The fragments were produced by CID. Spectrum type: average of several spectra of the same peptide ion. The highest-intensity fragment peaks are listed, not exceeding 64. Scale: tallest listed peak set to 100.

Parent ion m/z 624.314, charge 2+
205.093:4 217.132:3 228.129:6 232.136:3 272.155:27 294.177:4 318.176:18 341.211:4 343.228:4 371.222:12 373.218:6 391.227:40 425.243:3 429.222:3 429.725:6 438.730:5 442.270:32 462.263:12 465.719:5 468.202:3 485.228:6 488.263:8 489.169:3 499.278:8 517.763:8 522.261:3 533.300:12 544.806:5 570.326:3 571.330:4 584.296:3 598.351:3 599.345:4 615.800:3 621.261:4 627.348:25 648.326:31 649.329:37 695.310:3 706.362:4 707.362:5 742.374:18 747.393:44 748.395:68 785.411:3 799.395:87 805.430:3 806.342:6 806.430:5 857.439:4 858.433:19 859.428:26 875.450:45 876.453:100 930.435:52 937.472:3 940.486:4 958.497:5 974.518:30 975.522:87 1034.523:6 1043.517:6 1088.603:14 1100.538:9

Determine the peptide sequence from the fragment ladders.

Precursor m/z = 624.314, charge = 2+, neutral mass = 1246.613 Da.

Stepping through the y ions from the C-terminus, beginning from water plus a proton (19.018):
y2 232.136: +213.118 = maybe G + R, or N + V; order not shown
y4 442.270: +210.134 = maybe L/I + P; order not shown
y5 570.326: +128.056 = Q
y6 627.348: +57.022 = G
y7 742.374: +115.026 = D
y8 799.395: +57.021 = G
y9 930.435: +131.040 = M
y10 1043.517: +113.082 = L/I
y11 1100.538: +57.021 = G
The last y ion falls 147.08 short of MH+, which corresponds to F

b series, read from the N-terminus, beginning at a proton (1.007):
b2 205.093: +204.086 = maybe F + G; order not shown
b3 318.176: +113.083 = L/I
b? 621.261: +303.085 = a gap (residues unknown)
b? 806.342: +185.081 = maybe A + N, or G + Q; order not shown

So far the sequence reads FGLMGDGQ[210.134][213.118], with masses in place of the unread parts. L = Leu or Ile.

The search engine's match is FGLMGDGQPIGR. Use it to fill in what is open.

210.134: PI, 210.137 by calculation
213.118: GR, 213.123 by calculation
The peptide's calculated mass is 1246.613 Da.

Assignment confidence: 0.99
Assigned peaks:
b2	205.093
y2	232.136
b3	318.176
y4-NH3	425.243
y4	442.270
y9^2	465.719
y10^2	522.261
y5	570.326
parent-NH3^2	615.800
b6	621.261
y6	627.348
y7	742.374
y8	799.395
b8	806.342
y9	930.435
y10	1043.517
y11	1100.538